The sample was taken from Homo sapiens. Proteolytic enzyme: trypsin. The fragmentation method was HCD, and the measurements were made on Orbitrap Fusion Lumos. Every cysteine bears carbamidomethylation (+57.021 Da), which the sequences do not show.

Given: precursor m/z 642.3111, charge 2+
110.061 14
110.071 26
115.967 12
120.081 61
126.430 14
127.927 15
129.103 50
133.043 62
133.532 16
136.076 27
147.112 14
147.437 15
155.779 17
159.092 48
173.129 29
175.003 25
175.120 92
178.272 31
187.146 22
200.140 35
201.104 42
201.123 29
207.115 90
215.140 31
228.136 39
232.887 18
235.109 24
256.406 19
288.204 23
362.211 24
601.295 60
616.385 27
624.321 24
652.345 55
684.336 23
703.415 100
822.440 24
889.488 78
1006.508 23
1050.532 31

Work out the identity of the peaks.
175.12 y1; 288.20 y2; 616.39 y5; 703.42 y6; 889.49 y7; 235.11 b2; 207.12 a2; 120.08 imm(F); 133.04 imm(C(cam)); 159.09 imm(W)

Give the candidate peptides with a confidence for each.
SFCWSTNLIR
Assignment confidence: 99%

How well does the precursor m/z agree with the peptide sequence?
Taking 642.3137 as the calculated m/z, the error equals -4.0 ppm.

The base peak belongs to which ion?
The ion at m/z 703.415 is y6, corresponding to the last 6 residues (STNLIR), charge 1+.